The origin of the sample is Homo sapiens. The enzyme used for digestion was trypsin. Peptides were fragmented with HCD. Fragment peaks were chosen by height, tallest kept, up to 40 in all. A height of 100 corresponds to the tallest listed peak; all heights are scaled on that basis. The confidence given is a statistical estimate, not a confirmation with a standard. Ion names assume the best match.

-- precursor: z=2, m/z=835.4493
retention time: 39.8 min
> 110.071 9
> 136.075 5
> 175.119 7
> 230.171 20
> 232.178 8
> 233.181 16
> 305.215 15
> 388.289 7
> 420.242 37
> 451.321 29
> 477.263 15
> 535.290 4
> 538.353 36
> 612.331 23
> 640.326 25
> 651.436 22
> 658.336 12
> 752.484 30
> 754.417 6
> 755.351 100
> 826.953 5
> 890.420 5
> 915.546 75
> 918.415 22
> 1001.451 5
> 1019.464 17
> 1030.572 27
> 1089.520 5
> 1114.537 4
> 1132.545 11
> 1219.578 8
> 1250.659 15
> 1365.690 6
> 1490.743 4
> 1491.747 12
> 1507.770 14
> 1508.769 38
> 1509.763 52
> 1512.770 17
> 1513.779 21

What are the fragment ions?
y1: 451.321
y2: 538.353
y3: 651.436
y4: 752.484
y5: 915.546
y6: 1030.572
y8: 1250.659
b1: 420.242
b2: 477.263
b3: 640.326
b4: 755.351
b5: 918.415
b6: 1019.464
b7: 1132.545
b8: 1219.578
b6-H2O: 1001.451
b7-H2O: 1114.537
a3: 612.331
a5: 890.420
imm. Y: 136.075
intact tag: 305.215

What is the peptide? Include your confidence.
1. (+304.21)-DGYN(+0.98)YTLSK(+304.21) (confidence 0.99)

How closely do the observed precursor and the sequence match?
The calculated m/z comes out at 835.4501, for an error of -0.9 ppm.

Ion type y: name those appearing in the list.
y1, y2, y3, y4, y5, y6 and y8.